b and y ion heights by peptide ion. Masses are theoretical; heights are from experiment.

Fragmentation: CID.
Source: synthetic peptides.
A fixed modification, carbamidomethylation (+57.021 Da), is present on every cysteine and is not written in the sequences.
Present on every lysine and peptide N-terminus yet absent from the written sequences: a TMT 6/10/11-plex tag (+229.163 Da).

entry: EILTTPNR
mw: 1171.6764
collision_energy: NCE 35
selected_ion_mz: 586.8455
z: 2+
1) 814.478/100 (y7)
2) 472.297/97 (b2)
3) 359.213/87 (b1)
4) 787.476/84 (b5)
5) 701.394/69 (y6)
6) 487.262/52 (y4)
7) 686.429/40 (b4)
8) 998.572/39 (b7)
9) 386.215/26 (y3)
10) 175.119/13 (y1)
11) 351.201/3 (y6(2+))
12) 884.529/3 (b6)

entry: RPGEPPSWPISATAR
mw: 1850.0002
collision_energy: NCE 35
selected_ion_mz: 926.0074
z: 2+
1) 1182.627/100 (y11)
2) 669.388/64 (b4)
3) 1465.743/37 (y14)
4) 656.338/22 (y12(2+))
5) 386.271/20 (b1)
6) 1311.669/19 (y12)
7) 540.346/11 (b3)
8) 838.952/11 (b14(2+))
9) 1676.896/11 (b14)
10) 1136.605/8 (b8)
11) 803.433/7 (b13(2+))
12) 591.817/6 (y11(2+))
13) 715.410/5 (y7)
14) 717.391/5 (b11(2+))
15) 752.909/5 (b12(2+))
16) 733.375/3 (y14(2+))
17) 505.273/2 (y5)
18) 673.875/2 (b10(2+))
19) 863.494/2 (b6)
20) 901.489/2 (y8)
21) 988.521/2 (y9)
22) 1085.574/2 (y10)
23) 1346.742/2 (b10)
24) 1504.811/2 (b12)
25) 358.208/1 (y7(2+))
26) 543.291/1 (y10(2+))
27) 618.357/1 (y6)
28) 950.526/1 (b7)
29) 1433.774/1 (b11)

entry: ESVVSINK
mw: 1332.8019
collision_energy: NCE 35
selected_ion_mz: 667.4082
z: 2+
1) 690.435/100 (y4)
2) 789.503/90 (y5)
3) 644.382/81 (b4)
4) 545.313/76 (b3)
5) 975.604/65 (y7)
6) 490.319/57 (y2)
7) 359.213/37 (b1)
8) 731.414/36 (b5)
9) 446.245/35 (b2)
10) 603.403/27 (y3)
11) 888.572/25 (y6)
12) 376.276/24 (y1)
13) 844.498/20 (b6)
14) 958.541/17 (b7)

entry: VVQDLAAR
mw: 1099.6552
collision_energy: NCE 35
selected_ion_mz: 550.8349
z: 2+
1) 671.393/100 (b4)
2) 430.277/98 (y4)
3) 772.431/17 (y7)
4) 329.239/13 (b1)
5) 926.551/13 (b7)
6) 855.514/12 (b6)
7) 428.307/10 (b2)
8) 673.363/9 (y6)
9) 784.477/8 (b5)
10) 175.119/6 (y1)
11) 545.304/2 (y5)
12) 556.366/2 (b3)
13) 317.193/1 (y3)

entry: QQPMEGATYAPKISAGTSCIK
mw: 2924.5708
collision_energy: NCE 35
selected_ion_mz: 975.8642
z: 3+
1) 810.481/100 (y11(2+))
2) 1220.653/71 (y19(2+))
3) 880.974/35 (b12(2+))
4) 846.000/33 (y12(2+))
5) 486.287/31 (b2)
6) 1052.561/30 (y8)
7) 1306.630/30 (b10)
8) 1042.085/26 (y16(2+))
9) 894.492/25 (y6)
10) 1275.658/23 (b20(2+))
11) 843.423/18 (b5)
12) 937.516/17 (b13(2+))
13) 1284.682/17 (y20(2+))
14) 358.229/15 (b1)
15) 376.276/15 (y1)
16) 1619.955/14 (y11)
17) 1165.645/13 (y9)
18) 927.532/12 (y13(2+))
19) 1016.551/12 (b15(2+))
20) 736.422/10 (y4)
21) 837.470/10 (y5)
22) 965.529/10 (y7)
23) 1235.593/10 (b9)
24) 714.381/9 (b4)
25) 900.445/9 (b6)
26) 1072.529/9 (b8)
27) 1106.606/8 (y17(2+))
28) 649.390/6 (y3)
29) 489.360/5 (y2)
30) 1013.574/4 (y15(2+))
31) 1045.061/4 (b16(2+))
32) 1219.116/4 (b19(2+))
33) 761.955/3 (y10(2+))
34) 1095.585/3 (b17(2+))
35) 1172.126/3 (y18(2+))
36) 483.268/2 (y7(2+))
37) 583.340/2 (b3)
38) 1690.993/2 (y12)
39) 526.784/1 (y8(2+))
40) 1139.101/1 (b18(2+))
41) 1522.903/1 (y10)

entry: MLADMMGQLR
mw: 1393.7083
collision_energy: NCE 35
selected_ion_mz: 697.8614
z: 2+
1) 735.364/100 (y6)
2) 660.359/98 (b4)
3) 1034.512/27 (y9)
4) 361.211/21 (b1)
5) 791.399/21 (b5)
6) 921.428/21 (y8)
7) 922.440/20 (b6)
8) 474.295/17 (b2)
9) 1107.520/15 (b8)
10) 850.391/11 (y7)
11) 545.332/10 (b3)
12) 288.203/7 (y2)
13) 1220.604/7 (b9)
14) 979.461/6 (b7)
15) 473.283/5 (y4)
16) 604.324/5 (y5)
17) 416.262/1 (y3)
18) 517.760/1 (y9(2+))

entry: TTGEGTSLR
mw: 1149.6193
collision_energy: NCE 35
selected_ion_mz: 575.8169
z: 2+
1) 533.304/100 (y5)
2) 618.330/91 (b4)
3) 820.416/51 (y8)
4) 863.431/44 (b7)
5) 976.515/38 (b8)
6) 719.368/28 (y7)
7) 175.119/24 (y1)
8) 776.399/23 (b6)
9) 331.218/16 (b1)
10) 489.287/16 (b3)
11) 675.351/16 (b5)
12) 432.266/14 (b2)
13) 288.203/9 (y2)
14) 375.235/8 (y3)
15) 662.347/6 (y6)
16) 476.283/5 (y4)
17) 331.677/2 (y6(2+))
18) 360.188/1 (y7(2+))

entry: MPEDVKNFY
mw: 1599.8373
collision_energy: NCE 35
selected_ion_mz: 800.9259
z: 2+
1) 1240.641/100 (y8)
2) 702.333/70 (b4)
3) 899.519/66 (y5)
4) 361.211/40 (b1)
5) 710.389/37 (b8(2+))
6) 636.855/17 (b7(2+))
7) 1014.546/13 (y6)
8) 579.833/12 (b6(2+))
9) 620.824/9 (y8(2+))
10) 587.306/8 (b3)
11) 1143.588/2 (y7)
12) 458.263/1 (b2)
13) 1158.659/1 (b6)

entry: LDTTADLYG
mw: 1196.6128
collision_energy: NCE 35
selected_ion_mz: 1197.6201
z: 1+
1) 846.441/100 (b6)
2) 959.525/53 (b7)
3) 1122.588/44 (b8)
4) 458.281/12 (b2)
5) 731.414/9 (b5)
6) 660.377/7 (b4)
7) 559.329/4 (b3)
8) 855.373/1 (y8)

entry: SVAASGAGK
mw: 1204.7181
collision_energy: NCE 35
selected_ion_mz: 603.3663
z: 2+
1) 376.276/100 (y1)
2) 648.388/55 (y5)
3) 558.345/54 (b4)
4) 889.530/53 (y8)
5) 790.462/47 (y7)
6) 487.308/42 (b3)
7) 561.356/42 (y4)
8) 719.425/37 (y6)
9) 416.271/34 (b2)
10) 317.202/29 (b1)
11) 433.297/24 (y2)
12) 645.377/24 (b5)
13) 773.435/17 (b7)
14) 830.457/17 (b8)
15) 445.269/9 (y8(2+))
16) 504.334/9 (y3)
17) 702.398/9 (b6)
18) 360.216/1 (y6(2+))
19) 395.735/1 (y7(2+))

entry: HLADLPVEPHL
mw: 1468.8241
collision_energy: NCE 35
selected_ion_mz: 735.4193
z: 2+
1) 1104.625/100 (b8)
2) 666.377/68 (b4)
3) 669.872/47 (b10(2+))
4) 804.461/45 (y7)
5) 366.214/41 (y3)
6) 779.461/37 (b5)
7) 691.377/23 (y6)
8) 975.582/18 (b7)
9) 1103.609/10 (y10)
10) 269.161/9 (y2)
11) 367.229/9 (b1)
12) 480.313/5 (b2)
13) 495.256/4 (y4)
14) 551.350/4 (b3)
15) 552.308/4 (y10(2+))
16) 601.343/4 (b9(2+))
17) 990.525/4 (y9)
18) 438.761/3 (b6(2+))
19) 488.295/2 (b7(2+))
20) 594.325/2 (y5)
21) 876.514/2 (b6)
22) 919.488/2 (y8)
23) 1201.678/2 (b9)

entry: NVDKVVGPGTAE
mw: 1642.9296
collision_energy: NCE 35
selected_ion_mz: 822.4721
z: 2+
1) 748.945/100 (b11(2+))
2) 558.308/97 (b3)
3) 1113.703/93 (b6)
4) 713.427/74 (b10(2+))
5) 1086.636/64 (y9)
6) 557.355/59 (b6(2+))
7) 531.241/43 (y6)
8) 1170.725/42 (b7)
9) 1014.635/39 (b5)
10) 585.866/37 (b7(2+))
11) 662.903/36 (b9(2+))
12) 474.219/27 (y5)
13) 630.309/22 (y7)
14) 543.821/13 (y9(2+))
15) 915.566/13 (b4)
16) 1201.663/13 (y10)
17) 1300.731/9 (y11)
18) 344.213/8 (b1)
19) 634.392/8 (b8(2+))
20) 443.282/7 (b2)
21) 729.378/6 (y8)
22) 320.145/2 (y3)
23) 601.335/2 (y10(2+))

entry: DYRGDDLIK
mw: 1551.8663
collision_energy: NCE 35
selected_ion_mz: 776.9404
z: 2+
1) 604.845/100 (y8(2+))
2) 602.444/23 (y3)
3) 951.437/16 (b6)
4) 717.471/10 (y4)
5) 836.410/8 (b5)
6) 376.276/6 (y1)
7) 889.519/3 (y6)
8) 1177.605/3 (b8)
9) 345.197/2 (b1)
10) 489.360/2 (y2)
11) 664.362/2 (b3)
12) 1208.684/2 (y8)

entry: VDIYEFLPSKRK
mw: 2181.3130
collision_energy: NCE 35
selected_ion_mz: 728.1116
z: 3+
1) 870.035/100 (y10(2+))
2) 667.440/66 (y7(2+))
3) 927.548/49 (y11(2+))
4) 444.266/47 (b2)
5) 849.456/37 (b5)
6) 904.030/27 (b11(2+))
7) 557.350/26 (b3)
8) 376.276/25 (y1)
9) 537.363/25 (y5(2+))
10) 996.524/21 (b6)
11) 1073.719/21 (y5)
12) 976.667/18 (y4)
13) 813.493/15 (y9(2+))
14) 593.905/12 (y6(2+))
15) 1109.608/11 (b7)
16) 445.321/10 (y3(2+))
17) 329.239/8 (b1)
18) 488.837/7 (y4(2+))
19) 720.413/7 (b4)
20) 825.979/5 (b10(2+))
21) 1333.872/3 (y7)
22) 532.377/1 (y2)
23) 889.635/1 (y3)
24) 1186.804/1 (y6)